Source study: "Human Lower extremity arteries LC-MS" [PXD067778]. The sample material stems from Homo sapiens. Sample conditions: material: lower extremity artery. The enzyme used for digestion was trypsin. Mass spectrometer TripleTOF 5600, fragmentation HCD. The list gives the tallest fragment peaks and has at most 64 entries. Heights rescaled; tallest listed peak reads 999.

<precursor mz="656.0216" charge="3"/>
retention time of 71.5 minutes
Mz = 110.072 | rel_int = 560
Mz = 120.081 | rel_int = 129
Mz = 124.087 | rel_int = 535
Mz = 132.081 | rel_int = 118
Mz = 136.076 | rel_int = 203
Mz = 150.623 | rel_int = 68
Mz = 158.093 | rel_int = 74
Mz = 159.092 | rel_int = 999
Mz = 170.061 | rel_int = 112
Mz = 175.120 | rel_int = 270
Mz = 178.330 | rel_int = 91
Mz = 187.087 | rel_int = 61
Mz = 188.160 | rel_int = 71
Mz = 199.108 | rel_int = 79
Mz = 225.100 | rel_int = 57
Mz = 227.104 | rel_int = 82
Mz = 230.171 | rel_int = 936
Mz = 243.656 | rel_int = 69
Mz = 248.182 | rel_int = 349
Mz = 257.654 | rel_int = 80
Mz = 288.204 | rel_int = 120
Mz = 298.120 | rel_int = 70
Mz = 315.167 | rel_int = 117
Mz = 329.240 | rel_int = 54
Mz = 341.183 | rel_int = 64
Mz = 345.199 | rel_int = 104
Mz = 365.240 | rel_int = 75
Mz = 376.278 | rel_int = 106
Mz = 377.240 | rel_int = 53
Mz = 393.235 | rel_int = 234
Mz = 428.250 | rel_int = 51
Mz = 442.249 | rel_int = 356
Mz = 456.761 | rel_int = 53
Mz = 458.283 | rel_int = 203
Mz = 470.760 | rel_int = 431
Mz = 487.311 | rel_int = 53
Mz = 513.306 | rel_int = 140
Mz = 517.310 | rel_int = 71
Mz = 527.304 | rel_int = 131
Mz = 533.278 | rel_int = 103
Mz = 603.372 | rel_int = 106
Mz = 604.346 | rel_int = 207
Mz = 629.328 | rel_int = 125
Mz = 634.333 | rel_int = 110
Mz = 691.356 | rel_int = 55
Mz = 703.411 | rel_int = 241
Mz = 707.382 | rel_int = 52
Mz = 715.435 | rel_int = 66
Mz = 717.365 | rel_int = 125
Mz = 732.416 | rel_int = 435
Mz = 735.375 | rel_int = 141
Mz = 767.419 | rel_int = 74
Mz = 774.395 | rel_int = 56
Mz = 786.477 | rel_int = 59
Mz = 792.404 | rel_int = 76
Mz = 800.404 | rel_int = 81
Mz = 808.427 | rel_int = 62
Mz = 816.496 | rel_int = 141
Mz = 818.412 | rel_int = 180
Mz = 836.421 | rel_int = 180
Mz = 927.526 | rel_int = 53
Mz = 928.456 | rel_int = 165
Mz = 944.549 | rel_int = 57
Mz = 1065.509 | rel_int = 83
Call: (+229.16)-DTSTTTWQIVSATVAR
How sure: 99%
Mods: a TMT 6/10/11-plex tag on the N-terminus
Theoretical neutral mass: 1965.0370 Da
Mass error: +3.0 ppm
Cleavages seen: 11 of 15
From protein: Titin (TTN, Q8WZ42)
Residues: 23209-23224
Species: Homo sapiens
Order not shown by the fragments: T2-S3, A12-A15
Peaks accounted for:
Mz = 110.072 | rel_int = 560 | id = unassigned
Mz = 120.081 | rel_int = 129 | id = unassigned
Mz = 124.087 | rel_int = 535 | id = unassigned
Mz = 132.081 | rel_int = 118 | id = unassigned
Mz = 136.076 | rel_int = 203 | id = unassigned
Mz = 150.623 | rel_int = 68 | id = unassigned
Mz = 158.093 | rel_int = 74 | id = y1-17
Mz = 159.092 | rel_int = 999 | id = W immonium
Mz = 170.061 | rel_int = 112 | id = unassigned
Mz = 175.120 | rel_int = 270 | id = y1
Mz = 178.330 | rel_int = 91 | id = unassigned
Mz = 187.087 | rel_int = 61 | id = unassigned
Mz = 188.160 | rel_int = 71 | id = unassigned
Mz = 199.108 | rel_int = 79 | id = unassigned
Mz = 225.100 | rel_int = 57 | id = unassigned
Mz = 227.104 | rel_int = 82 | id = unassigned
Mz = 230.171 | rel_int = 936 | id = tag ion
Mz = 243.656 | rel_int = 69 | id = unassigned
Mz = 248.182 | rel_int = 349 | id = unassigned
Mz = 257.654 | rel_int = 80 | id = unassigned
Mz = 288.204 | rel_int = 120 | id = unassigned
Mz = 298.120 | rel_int = 70 | id = unassigned
Mz = 315.167 | rel_int = 117 | id = unassigned
Mz = 329.240 | rel_int = 54 | id = unassigned
Mz = 341.183 | rel_int = 64 | id = unassigned
Mz = 345.199 | rel_int = 104 | id = b1
Mz = 365.240 | rel_int = 75 | id = unassigned
Mz = 376.278 | rel_int = 106 | id = unassigned
Mz = 377.240 | rel_int = 53 | id = unassigned
Mz = 393.235 | rel_int = 234 | id = unassigned
Mz = 428.250 | rel_int = 51 | id = internal QIVS
Mz = 442.249 | rel_int = 356 | id = unassigned
Mz = 456.761 | rel_int = 53 | id = unassigned
Mz = 458.283 | rel_int = 203 | id = unassigned
Mz = 470.760 | rel_int = 431 | id = unassigned
Mz = 487.311 | rel_int = 53 | id = unassigned
Mz = 513.306 | rel_int = 140 | id = unassigned
Mz = 517.310 | rel_int = 71 | id = y5
Mz = 527.304 | rel_int = 131 | id = unassigned
Mz = 533.278 | rel_int = 103 | id = b3
Mz = 603.372 | rel_int = 106 | id = unassigned
Mz = 604.346 | rel_int = 207 | id = y6
Mz = 629.328 | rel_int = 125 | id = unassigned
Mz = 634.333 | rel_int = 110 | id = b4
Mz = 691.356 | rel_int = 55 | id = unassigned
Mz = 703.411 | rel_int = 241 | id = y7
Mz = 707.382 | rel_int = 52 | id = a5
Mz = 715.435 | rel_int = 66 | id = unassigned
Mz = 717.365 | rel_int = 125 | id = b5-18
Mz = 732.416 | rel_int = 435 | id = unassigned
Mz = 735.375 | rel_int = 141 | id = b5
Mz = 767.419 | rel_int = 74 | id = unassigned
Mz = 774.395 | rel_int = 56 | id = unassigned
Mz = 786.477 | rel_int = 59 | id = unassigned
Mz = 792.404 | rel_int = 76 | id = unassigned
Mz = 800.404 | rel_int = 81 | id = unassigned
Mz = 808.427 | rel_int = 62 | id = a6
Mz = 816.496 | rel_int = 141 | id = y8
Mz = 818.412 | rel_int = 180 | id = b6-18
Mz = 836.421 | rel_int = 180 | id = b6
Mz = 927.526 | rel_int = 53 | id = y9-17
Mz = 928.456 | rel_int = 165 | id = unassigned
Mz = 944.549 | rel_int = 57 | id = y9
Mz = 1065.509 | rel_int = 83 | id = unassigned